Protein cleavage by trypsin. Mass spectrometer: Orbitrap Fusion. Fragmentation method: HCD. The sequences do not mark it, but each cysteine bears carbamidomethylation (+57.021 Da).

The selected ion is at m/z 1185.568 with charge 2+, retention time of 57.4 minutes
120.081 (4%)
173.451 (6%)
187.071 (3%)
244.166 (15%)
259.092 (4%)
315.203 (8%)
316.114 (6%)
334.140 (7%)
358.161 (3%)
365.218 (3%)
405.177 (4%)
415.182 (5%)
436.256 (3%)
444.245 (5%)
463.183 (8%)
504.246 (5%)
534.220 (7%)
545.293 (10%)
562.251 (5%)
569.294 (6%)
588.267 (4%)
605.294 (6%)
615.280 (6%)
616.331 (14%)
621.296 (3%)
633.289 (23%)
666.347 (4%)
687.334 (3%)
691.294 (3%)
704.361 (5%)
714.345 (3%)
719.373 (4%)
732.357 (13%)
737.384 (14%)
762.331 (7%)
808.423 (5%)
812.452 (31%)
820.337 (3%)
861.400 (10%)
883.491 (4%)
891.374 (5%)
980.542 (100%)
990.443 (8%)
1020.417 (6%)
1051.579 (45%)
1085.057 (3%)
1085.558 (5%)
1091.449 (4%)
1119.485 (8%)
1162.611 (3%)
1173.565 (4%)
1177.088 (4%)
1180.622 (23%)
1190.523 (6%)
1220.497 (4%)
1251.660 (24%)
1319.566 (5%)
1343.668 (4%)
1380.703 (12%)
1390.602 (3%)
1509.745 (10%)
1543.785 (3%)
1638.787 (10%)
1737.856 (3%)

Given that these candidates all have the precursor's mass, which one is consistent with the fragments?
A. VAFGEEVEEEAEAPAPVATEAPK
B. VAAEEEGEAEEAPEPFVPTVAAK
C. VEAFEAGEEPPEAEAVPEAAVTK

VAFGEEVEEEAEAPAPVATEAPK, labeled A. How many b and y ions match? 24 for A, 0 for B and 0 for C.

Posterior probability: 99%
Matched peaks: 120.08 immonium F, 187.07 int(GE), 244.17 y2, 259.09 int(EE), 315.20 y3, 316.11 int(GEE), 334.14 int(FGE), 358.16 int(EEV), 365.22 int(PAPV), 405.18 int(AFGE), 415.18 int(GEEV), 436.26 int(PAPVA), 444.25 y4, 463.18 int(FGEE), 504.25 b5, 545.29 y5, 569.29 int(PVATEA), 605.29 a6, 615.28 b6-H2O, 616.33 y6, 633.29 b6, 704.36 a7, 714.35 b7-H2O, 732.36 b7, 812.45 y8, 861.40 b8, 883.49 y9, 980.54 y10, 990.44 b9, 1051.58 y11, 1119.49 b10, 1162.61 y12-H2O, 1180.62 y12, 1190.52 b11, 1251.66 y13, 1319.57 b12, 1380.70 y14, 1390.60 b13, 1509.75 y15, 1638.79 y16, 1737.86 y17
Apparently also in the isolation window: NSPSAIAWSLGITQHSVGSSNTR, 2+, precursor 1185.60. Ions: 621.30 y6, 1173.57 y11, 1343.67 y13, 1543.79 y15